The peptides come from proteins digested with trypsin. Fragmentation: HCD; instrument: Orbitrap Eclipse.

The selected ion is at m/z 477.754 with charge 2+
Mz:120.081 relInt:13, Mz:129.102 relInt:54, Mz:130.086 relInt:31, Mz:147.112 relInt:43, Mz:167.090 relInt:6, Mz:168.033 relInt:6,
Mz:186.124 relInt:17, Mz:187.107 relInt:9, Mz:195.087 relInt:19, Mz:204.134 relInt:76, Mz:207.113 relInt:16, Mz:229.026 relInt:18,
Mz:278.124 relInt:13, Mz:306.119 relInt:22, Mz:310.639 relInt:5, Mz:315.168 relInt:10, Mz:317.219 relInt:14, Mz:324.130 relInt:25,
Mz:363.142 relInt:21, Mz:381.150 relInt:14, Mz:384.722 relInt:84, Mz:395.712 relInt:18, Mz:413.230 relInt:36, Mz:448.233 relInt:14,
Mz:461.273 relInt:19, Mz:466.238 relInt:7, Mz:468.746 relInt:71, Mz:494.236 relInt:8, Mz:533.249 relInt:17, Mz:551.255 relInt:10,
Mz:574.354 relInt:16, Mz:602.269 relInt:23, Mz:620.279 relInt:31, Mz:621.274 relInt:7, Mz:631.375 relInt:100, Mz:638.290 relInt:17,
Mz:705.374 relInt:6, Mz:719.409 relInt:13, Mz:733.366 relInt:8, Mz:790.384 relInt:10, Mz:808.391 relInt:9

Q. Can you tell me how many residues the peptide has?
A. Its length is 10 residues.

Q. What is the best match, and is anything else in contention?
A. EGHGLGSLGK
Certainty: 99%

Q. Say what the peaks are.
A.
y1-H2O: 129.102
y1-NH3: 130.086
y1: 147.112
y2-H2O: 186.124
y2-NH3: 187.107
internal GH: 195.087
y2: 204.134
b3-H2O: 306.119
b7-H2O^2: 310.639
internal GLGS: 315.168
y3: 317.219
b3: 324.130
b4-H2O: 363.142
b4: 381.150
y8^2: 384.722
y9^2: 413.230
y5: 461.273
a5: 466.238
precursor-H2O^2: 468.746
b5: 494.236
b6-H2O: 533.249
b6: 551.255
y6: 574.354
b7-H2O: 620.279
y7: 631.375
b7: 638.290
b8-H2O: 733.366
b9-H2O: 790.384
b9: 808.391

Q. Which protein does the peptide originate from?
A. SURP and G-patch domain-containing protein 2 (SUGP2, Q8IX01), residues 1026 to 1035.

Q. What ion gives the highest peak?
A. The ion y7 accounts for m/z 631.375: the last 7 residues (GLGSLGK), charge 1+.